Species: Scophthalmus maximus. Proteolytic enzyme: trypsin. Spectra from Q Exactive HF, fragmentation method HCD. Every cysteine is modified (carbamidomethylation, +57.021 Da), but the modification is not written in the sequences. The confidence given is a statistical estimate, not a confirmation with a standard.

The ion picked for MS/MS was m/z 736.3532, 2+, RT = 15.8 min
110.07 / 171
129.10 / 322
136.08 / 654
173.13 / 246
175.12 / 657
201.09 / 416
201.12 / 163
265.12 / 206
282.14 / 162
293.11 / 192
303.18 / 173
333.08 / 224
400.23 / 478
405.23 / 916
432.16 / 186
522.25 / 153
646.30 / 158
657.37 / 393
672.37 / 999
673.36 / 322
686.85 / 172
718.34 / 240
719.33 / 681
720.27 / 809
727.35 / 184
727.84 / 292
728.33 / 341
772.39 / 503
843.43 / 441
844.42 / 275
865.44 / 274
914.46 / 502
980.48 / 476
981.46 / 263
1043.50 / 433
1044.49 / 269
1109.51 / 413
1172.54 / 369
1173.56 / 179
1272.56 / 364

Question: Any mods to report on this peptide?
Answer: No reportable modification.

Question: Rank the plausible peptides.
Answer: EAVEEAADGSLPQR - 0.99

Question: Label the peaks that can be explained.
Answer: 175.12 y1, 201.09 b2, 282.14 b3-18, 303.18 y2, 400.23 y3, 522.25 y10^2+, 657.37 y6, 727.35 p-18^2+, 727.84 p-17^2+, 772.39 y7, 843.43 y8, 914.46 y9, 1043.50 y10, 1172.54 y11

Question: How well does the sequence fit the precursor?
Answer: Calculation gives m/z 736.3548, hence an error of -2.2 ppm.